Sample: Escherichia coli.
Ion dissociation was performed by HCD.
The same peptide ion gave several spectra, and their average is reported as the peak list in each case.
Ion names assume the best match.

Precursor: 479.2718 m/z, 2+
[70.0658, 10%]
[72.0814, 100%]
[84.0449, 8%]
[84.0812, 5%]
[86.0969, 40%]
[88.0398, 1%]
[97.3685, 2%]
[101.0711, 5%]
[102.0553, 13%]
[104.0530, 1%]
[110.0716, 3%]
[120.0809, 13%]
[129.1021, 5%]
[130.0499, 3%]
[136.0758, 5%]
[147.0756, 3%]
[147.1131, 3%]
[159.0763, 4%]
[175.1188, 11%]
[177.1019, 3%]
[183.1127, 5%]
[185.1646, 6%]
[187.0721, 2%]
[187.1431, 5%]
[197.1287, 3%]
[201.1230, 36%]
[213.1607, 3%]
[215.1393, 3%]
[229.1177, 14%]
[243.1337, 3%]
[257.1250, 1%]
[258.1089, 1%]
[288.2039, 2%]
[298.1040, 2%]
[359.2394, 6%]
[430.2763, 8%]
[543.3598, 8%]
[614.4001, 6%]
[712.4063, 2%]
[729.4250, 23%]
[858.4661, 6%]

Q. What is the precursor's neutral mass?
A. 956.529 Da, i.e. (m/z − 1.00728) × 2.

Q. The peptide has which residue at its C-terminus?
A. R, that is, arginine.

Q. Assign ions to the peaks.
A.
mz,ion
175.1188,y1 +R
288.2039,y2 +L
359.2394,y3 +A
430.2763,y4 +A
543.3598,y5 +L
614.4001,y6 +A
729.4250,y7 +N[Deamidated]
858.4661,y8 +E
229.1177,b2 +VE
201.1230,a2
159.0763,int(N[Deamidated]A-CO)
187.0721,int(N[Deamidated]A)
72.0814,immonium V
84.0449,immonium E-H2O
86.0969,immonium L/I
102.0553,immonium E

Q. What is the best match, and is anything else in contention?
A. VEN[Deamidated]ALAALR
Estimated confidence: very high

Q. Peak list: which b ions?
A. b2.

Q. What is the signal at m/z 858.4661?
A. That peak, m/z 858.4661, is y8: the last 8 residues (ENALAALR), charge 1+.